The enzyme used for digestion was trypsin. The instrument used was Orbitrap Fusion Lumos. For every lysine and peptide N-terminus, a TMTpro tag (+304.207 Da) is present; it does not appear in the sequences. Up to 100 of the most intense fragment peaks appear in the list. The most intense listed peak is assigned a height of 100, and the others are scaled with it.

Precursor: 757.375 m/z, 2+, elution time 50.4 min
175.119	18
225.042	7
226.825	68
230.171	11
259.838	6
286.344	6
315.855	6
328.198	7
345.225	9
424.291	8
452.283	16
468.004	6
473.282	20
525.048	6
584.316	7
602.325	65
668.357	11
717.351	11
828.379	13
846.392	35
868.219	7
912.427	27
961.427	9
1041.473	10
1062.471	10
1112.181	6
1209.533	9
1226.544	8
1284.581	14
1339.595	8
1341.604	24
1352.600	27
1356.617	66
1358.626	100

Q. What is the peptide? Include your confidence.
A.
* FTDEDEQGLR 99%

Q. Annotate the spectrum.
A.
175.119: y1
328.198: y3-NH3
345.225: y3
424.291: a1
452.283: b1
473.282: y4
584.316: y5-H2O
602.325: y5
668.357: b3
717.351: y6
828.379: y7-H2O
846.392: y7
912.427: b5
961.427: y8
1041.473: b6
1062.471: y9
1209.533: b8-NH3
1226.544: b8